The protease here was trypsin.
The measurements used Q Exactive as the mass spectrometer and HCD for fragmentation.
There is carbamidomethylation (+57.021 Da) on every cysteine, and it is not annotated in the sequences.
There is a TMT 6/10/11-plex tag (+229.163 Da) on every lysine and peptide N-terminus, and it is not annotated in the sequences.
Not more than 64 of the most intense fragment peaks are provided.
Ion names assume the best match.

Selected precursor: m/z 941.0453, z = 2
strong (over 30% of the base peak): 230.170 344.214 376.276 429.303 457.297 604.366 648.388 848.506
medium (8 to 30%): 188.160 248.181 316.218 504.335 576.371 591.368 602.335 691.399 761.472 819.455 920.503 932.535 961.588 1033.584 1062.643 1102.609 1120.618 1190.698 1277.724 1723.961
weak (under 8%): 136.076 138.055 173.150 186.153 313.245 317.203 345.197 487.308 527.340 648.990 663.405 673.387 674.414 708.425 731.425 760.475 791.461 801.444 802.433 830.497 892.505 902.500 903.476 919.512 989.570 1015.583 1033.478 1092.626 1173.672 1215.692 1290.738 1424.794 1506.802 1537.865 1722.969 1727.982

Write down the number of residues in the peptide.
It contains 13 residues.

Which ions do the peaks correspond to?
y1	376.276
y2	504.335
y3	591.368
y4	648.388
y5	761.472
y6	848.506
y7	961.588
y8	1062.643
y9	1190.698
y10	1277.724
y11	1424.794
b1	344.214
b2	457.297
b3	604.366
b4	691.399
b5	819.455
b6	920.503
b7	1033.584
b8	1120.618
b10	1290.738
y2-NH3	487.308
y6-H2O	830.497
y9-NH3	1173.672
b4-H2O	673.387
b5-H2O	801.444
b5-NH3	802.433
b6-H2O	902.500
b6-NH3	903.476
b7-H2O	1015.583
b8-H2O	1102.609
b9-H2O	1215.692
a1	316.218
a2	429.303
a3	576.371
a4	663.405
a5	791.461
a6	892.505
a8	1092.626
prec-NH3^2	932.535
tag ion	230.170

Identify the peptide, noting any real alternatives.
  NLFSQTLSLGSQK (firm)

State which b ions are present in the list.
b1, b2, b3, b4, b5, b6, b7, b8 and b10.

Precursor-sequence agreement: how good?
That is an error of -0.7 ppm, since the calculated m/z is 941.0459.